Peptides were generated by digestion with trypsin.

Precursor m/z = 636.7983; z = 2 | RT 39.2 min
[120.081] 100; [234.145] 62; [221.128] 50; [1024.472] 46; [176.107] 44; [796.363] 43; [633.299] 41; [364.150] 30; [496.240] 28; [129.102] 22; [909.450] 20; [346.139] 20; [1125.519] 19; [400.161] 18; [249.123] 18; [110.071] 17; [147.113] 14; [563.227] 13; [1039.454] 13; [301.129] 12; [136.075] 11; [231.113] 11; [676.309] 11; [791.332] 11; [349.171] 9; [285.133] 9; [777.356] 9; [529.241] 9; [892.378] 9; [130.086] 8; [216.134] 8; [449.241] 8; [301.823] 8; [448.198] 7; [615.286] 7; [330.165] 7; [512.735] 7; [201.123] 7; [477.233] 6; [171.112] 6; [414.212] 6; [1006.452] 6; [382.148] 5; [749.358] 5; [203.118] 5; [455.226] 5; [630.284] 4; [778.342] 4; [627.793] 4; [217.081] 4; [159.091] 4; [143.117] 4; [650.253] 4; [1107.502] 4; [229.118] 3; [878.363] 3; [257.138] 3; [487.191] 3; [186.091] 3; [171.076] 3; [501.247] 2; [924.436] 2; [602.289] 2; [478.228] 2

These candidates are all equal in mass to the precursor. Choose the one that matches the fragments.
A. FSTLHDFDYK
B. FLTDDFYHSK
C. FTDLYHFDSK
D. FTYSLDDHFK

FTDLYHFDSK, option C. The b and y ions that match come to 3 for A, 6 for B, 16 for C and 5 for D.

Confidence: almost certain
Fragment assignments:
110.07 immonium H
120.08 immonium F
129.10 y1-H2O
130.09 y1-NH3
136.08 immonium Y
147.11 y1
201.12 internal DL-CO
216.13 y2-H2O
217.08 internal TD
221.13 a2
229.12 internal DL
231.11 b2-H2O
234.15 y2
249.12 b2
257.14 internal HF-CO
285.13 internal HF
301.13 internal YH
330.17 internal TDL
346.14 b3-H2O
349.17 y3
364.15 b3
400.16 internal HFD
414.21 internal LYH
448.20 internal YHF
449.24 a4
455.23 y7²⁺
477.23 b4
478.23 y4-H2O
487.19 internal HFDS
496.24 y4
512.74 y8²⁺
529.24 internal DLYH
563.23 internal YHFD
615.29 y5-H2O
627.79 precursor-H2O²⁺
633.30 y5
749.36 a6
777.36 b6
796.36 y6
909.45 y7
1024.47 y8
1039.45 b8
1107.50 y9-H2O
1125.52 y9